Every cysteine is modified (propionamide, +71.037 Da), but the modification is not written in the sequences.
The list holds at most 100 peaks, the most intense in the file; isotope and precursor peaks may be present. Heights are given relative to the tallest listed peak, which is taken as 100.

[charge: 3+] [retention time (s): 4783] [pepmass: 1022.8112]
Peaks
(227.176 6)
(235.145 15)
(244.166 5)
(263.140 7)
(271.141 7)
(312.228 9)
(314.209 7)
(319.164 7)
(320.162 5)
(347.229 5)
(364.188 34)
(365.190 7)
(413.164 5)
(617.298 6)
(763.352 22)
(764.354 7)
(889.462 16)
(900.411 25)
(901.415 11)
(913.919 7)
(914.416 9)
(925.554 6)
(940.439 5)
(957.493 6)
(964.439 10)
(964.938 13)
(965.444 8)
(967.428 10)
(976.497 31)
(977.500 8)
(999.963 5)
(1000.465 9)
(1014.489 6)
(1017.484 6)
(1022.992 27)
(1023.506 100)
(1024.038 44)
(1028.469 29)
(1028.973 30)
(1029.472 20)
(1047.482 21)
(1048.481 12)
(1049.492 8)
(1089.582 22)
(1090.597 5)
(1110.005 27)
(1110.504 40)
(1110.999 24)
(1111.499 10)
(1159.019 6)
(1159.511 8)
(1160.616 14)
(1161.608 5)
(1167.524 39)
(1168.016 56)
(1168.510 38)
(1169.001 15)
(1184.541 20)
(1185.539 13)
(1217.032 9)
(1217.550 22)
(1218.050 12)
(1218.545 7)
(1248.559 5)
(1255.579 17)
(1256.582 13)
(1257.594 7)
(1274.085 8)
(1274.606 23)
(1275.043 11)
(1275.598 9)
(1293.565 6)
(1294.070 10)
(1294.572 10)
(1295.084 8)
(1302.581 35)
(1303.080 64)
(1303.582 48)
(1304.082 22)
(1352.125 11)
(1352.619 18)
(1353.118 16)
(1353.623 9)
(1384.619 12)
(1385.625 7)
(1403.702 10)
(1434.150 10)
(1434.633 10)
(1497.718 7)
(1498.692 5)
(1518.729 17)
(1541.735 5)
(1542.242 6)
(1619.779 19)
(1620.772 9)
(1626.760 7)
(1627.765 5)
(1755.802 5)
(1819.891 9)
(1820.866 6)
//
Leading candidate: SIYVGNVDYGATAEELEAHFHGCGSVNR, probability 99%
Precursor mass error: +5.9 ppm
Intensity explained: 62%
Bonds covered: 19 of 27
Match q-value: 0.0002
Order not shown by the fragments: S1-Y3, G22-R28
Peak labels:
  763.35 y7+
  900.41 y8+ +H
  1047.48 y9+ +F
  1184.54 y10+ +H
  1255.58 y11+ +A
  1384.62 y12+ +E
  1497.72 y13+ +L
  1626.76 y14+ +E
  1755.80 y15+ +E
  913.92 y16++ +A
  964.44 y17++ +T
  999.96 y18++ +A
  1028.47 y19++ +G
  1110.01 y20++ +Y
  1167.52 y21++ +D
  1217.03 y22++ +V
  1274.09 y23++ +N
  1302.58 y24++ +G
  1352.13 y25++ +V
  364.19 b3+ +SIY
  1293.57 y24-H2O++
  617.30 b6-NH3+
  235.15 YV-CO internal
  263.14 YV internal
  271.14 VGN internal
  320.16 YVG internal
  365.19 b3+ iso1
  764.35 y7+ iso1
  901.42 y8+ iso1
  914.42 y16++ iso1
  964.94 y17++ iso1
  965.44 y17++ iso2
  1000.47 y18++ iso1
  1028.97 y19++ iso1
  1029.47 y19++ iso2
  1048.48 y9+ iso1
  1049.49 y9+ iso2
  1110.50 y20++ iso1
  1111.00 y20++ iso2
  1111.50 y20++ iso3
  1168.02 y21++ iso1
  1168.51 y21++ iso2
  1185.54 y10+ iso1
  1256.58 y11+ iso1
  1257.59 y11+ iso2
  1294.07 y24-H2O++ iso1
  1294.57 y24-H2O++ iso2
  1295.08 y24-H2O++ iso3
  1303.08 y24++ iso1
  1303.58 y24++ iso2
  1304.08 y24++ iso3
  1352.62 y25++ iso1
  1353.12 y25++ iso2
  1353.62 y25++ iso3
  1385.63 y12+ iso1
  1627.77 y14+ iso1

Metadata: The sample was prepared from Homo sapiens. The study examines how H3.3K27M oncohistones drive CREB5/ID1 expression to sustain stem-like states in diffuse intrinsic pontine glioma cells, and how CREB5 cooperates with BRG1. Flag-tag immunoprecipitation coupled with mass spectrometry was used to identify interaction partners of a Flag-tagged bait, compared with an empty-vector control. Conditions of this sample: material: anti-Flag immunoprecipitate from whole-cell lysate; extract: Flag affinity pull-down, SDS-PAGE gel bands. The proteins had been digested by trypsin. Fragmentation by HCD; spectra measured on Q Exactive HF.